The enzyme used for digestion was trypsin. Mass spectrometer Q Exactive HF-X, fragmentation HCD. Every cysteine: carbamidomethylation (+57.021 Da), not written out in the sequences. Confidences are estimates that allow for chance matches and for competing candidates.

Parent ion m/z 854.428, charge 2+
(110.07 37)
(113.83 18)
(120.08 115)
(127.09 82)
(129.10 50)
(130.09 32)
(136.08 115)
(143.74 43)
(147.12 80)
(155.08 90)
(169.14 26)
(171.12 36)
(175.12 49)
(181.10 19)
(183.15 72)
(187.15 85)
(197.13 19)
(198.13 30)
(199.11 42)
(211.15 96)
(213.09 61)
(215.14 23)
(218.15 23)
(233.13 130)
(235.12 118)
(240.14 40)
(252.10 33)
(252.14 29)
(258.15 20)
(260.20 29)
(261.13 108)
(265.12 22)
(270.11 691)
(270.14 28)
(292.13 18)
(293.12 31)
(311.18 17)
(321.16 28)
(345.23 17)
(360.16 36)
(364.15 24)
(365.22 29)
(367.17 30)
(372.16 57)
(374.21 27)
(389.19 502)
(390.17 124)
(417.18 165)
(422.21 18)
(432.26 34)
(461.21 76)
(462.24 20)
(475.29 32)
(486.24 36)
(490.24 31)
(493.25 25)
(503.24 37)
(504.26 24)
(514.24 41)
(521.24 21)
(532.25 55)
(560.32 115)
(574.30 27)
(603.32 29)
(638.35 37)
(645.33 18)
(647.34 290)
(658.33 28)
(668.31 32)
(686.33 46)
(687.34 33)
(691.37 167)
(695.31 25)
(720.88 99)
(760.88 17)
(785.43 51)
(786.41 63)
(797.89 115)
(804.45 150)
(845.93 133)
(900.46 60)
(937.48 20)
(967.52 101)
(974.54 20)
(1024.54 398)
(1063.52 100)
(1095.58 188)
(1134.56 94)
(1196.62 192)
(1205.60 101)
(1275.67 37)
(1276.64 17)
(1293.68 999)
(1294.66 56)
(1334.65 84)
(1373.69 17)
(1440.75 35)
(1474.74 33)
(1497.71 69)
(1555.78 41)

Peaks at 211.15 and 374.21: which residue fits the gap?
With a residue mass of 163.06, tyrosine (Y) matches the gap of 163.06.

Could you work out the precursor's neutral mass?
1706.841 Da, from (m/z − 1.00728) × 2.

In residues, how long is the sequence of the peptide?
14 amino acid residues.

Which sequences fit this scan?
- IPYEAAYDFYNTIK (confidence 99%)

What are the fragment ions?
  147.12 y1+ +K
  260.20 y2+ +I
  475.29 y4+ +NT
  785.43 y6+ +FY
  900.46 y7+ +D
  1063.52 y8+ +Y
  1134.56 y9+ +A
  1205.60 y10+ +A
  1334.65 y11+ +E
  1497.71 y12+ +Y
  797.89 y13++ +P
  211.15 b2+ +IP
  374.21 b3+ +Y
  574.30 b5+ +EA
  645.33 b6+ +A
  129.10 y1-H2O+
  130.09 y1-NH3+
  183.15 a2+
  120.08 F immonium
  136.08 Y immonium

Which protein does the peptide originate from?
S9 family serine peptidase (CNY62_04980, A0A1D2L570, Brochothrix thermosphacta), residues 202 to 215.

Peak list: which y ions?
y1, y2, y4, y6, y7, y8, y9, y10, y11, y12 and y13.

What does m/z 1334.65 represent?
Identity of m/z 1334.65: y11+ - the last 11 residues (EAAYDFYNTIK), charge 1+.

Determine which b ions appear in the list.
b2, b3, b5 and b6.